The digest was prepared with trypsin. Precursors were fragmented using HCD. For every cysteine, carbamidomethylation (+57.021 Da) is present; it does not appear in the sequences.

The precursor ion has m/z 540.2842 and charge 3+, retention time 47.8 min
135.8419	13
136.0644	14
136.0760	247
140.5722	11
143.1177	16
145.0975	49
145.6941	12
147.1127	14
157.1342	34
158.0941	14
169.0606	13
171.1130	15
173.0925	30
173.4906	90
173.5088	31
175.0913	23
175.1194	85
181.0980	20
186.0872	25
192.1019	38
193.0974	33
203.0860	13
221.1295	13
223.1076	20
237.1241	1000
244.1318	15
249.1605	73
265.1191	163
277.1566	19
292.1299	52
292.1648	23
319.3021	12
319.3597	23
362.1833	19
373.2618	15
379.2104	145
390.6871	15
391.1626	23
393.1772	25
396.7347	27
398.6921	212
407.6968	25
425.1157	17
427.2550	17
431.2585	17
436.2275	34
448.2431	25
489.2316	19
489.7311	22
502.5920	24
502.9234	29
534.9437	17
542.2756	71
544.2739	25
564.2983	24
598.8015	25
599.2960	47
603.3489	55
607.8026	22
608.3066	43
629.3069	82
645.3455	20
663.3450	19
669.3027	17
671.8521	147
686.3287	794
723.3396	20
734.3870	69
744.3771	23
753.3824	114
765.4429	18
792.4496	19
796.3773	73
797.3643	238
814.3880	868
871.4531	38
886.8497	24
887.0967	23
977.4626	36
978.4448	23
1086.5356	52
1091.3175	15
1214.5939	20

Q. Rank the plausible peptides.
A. IYKQSQHMTEVVR [confident]

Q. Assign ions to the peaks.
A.
imm. Y 136.08
y11++ 671.85
y12++ 753.38
y1 175.12
a2 249.16
y6 734.39
y5 603.35
y9 1086.54
y10-NH3++ 599.30
y7 871.45
y7++ 436.23
y12+++ iso1 502.92
y10-H2O++ 598.80
y12+++ 502.59
y12-H2O++ 744.38
y10++ 607.80
y10 1214.59
b2 277.16
y11-NH3++ 663.35
y3 373.26
y1-NH3 158.09